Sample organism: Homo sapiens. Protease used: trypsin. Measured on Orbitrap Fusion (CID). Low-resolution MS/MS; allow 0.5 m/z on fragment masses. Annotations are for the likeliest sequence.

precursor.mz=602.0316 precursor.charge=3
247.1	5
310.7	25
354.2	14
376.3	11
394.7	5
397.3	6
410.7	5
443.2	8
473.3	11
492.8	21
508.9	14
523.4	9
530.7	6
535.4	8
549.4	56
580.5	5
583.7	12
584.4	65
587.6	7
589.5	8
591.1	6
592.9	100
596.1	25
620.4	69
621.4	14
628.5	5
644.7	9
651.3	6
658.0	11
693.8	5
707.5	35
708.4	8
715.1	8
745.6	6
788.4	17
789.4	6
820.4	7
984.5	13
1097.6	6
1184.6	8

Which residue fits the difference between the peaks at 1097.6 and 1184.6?
Between the peaks lies a gap of 87.0, matching serine (S), for which the residue mass is 87.0.

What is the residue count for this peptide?
12 amino acid residues.

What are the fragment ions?
y1+	376.3
y2+	523.4
y3+	620.4
y3++	310.7
y4+	707.5
y4++	354.2
y5+	820.4
y5++	410.7
y7++	508.9
b5+	788.4
b5++	394.7
b6++	443.2
b7+	984.5
b7++	492.8
b8+	1097.6
b8++	549.4
b9+	1184.6
b9++	592.9
b11++	715.1
b9-H2O++	583.7
parent-H2O+++	596.1
y3+ isotope	621.4
y4+ isotope	708.4
b5+ isotope	789.4

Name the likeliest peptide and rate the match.
[TMT6plex]-TMVNLPVISPFK[TMT6plex] 0.99

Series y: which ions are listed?
y1, y2, y3, y4, y5 and y7.

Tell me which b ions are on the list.
b5, b6, b7, b8, b9 and b11.

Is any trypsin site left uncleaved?
Missed sites: 0.